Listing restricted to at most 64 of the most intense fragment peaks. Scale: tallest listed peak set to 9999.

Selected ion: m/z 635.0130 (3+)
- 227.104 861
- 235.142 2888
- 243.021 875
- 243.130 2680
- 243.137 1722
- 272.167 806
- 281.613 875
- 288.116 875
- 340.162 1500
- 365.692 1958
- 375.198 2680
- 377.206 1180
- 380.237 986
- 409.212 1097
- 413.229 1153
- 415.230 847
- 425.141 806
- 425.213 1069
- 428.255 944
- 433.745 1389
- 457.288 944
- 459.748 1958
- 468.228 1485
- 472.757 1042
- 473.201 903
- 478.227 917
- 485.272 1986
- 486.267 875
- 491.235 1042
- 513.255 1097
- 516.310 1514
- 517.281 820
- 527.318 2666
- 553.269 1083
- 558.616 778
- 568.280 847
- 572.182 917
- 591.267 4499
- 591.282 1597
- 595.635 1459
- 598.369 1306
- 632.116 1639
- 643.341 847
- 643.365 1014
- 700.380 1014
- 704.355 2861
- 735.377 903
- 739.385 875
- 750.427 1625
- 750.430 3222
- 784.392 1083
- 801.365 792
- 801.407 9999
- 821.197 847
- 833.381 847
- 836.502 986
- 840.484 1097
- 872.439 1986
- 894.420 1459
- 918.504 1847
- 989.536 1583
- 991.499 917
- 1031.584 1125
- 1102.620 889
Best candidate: YVIELGKDLAPLTDAER
P(correct): 90%
PTMs: none
Formula: C85H139N21O28
Theoretical neutral mass: 1902.0098 Da
Precursor mass error: +3.8 ppm
Intensity explained: 36%
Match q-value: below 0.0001
Taxon: Caulobacter vibrioides
Precursor neutral mass: 1902.017 Da
Ion assignments: a2+ (235.142) | internal TDA (288.116) | y3+ (375.198) | b8++ (459.748) | y4-NH3+ (473.201) | y5+ (591.267) | y12++ (643.341) | y6+ (704.355) | y7-NH3+ (784.392) | y7+ (801.407) | y8+ (872.439) | b8+ (918.504) | b9+ (1031.584) | b10+ (1102.620)

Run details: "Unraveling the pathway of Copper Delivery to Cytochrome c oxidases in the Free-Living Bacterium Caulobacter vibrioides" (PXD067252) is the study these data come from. Species: Caulobacter vibrioides NA1000. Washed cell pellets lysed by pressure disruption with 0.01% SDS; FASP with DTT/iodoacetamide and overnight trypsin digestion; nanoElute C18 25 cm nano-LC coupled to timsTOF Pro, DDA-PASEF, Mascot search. Conditions of this sample: strain: NA1000; material: whole cells. Proteolysis was carried out with trypsin. The data come from timsTOF Pro.